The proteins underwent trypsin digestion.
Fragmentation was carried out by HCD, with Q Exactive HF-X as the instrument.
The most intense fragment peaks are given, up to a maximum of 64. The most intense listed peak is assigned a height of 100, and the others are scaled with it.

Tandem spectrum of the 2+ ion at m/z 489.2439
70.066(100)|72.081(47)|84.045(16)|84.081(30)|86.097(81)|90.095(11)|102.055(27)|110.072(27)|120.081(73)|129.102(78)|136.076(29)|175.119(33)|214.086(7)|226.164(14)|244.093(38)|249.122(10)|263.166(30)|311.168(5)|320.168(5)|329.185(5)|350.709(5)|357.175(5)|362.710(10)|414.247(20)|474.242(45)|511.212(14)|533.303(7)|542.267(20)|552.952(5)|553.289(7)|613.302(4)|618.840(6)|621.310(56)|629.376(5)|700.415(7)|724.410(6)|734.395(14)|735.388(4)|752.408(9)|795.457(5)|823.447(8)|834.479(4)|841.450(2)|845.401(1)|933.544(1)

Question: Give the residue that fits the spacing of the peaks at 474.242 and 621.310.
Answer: Here the gap is 147.068, a match for phenylalanine (F) with its residue mass of 147.068.

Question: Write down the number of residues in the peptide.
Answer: Residues: 9.

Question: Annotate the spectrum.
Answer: 175.119 is y1, 474.242 is y4, 621.310 is y5, 734.395 is y6, 244.093 is b3, 357.175 is b4, 329.185 is a4, 84.045 is E-H2O immonium, 86.097 is L/I immonium, 102.055 is E immonium, 120.081 is F immonium

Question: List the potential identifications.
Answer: GGELFGNQR
Posterior probability: 98%
Alternative assignments: none found

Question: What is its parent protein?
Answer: E3 ubiquitin-protein ligase Hakai (Cbll1, Q9JIY2), residues 75 to 83.

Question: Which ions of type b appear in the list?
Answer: b3 and b4.

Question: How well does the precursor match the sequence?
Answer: Computed m/z 489.2436, giving +0.6 ppm error.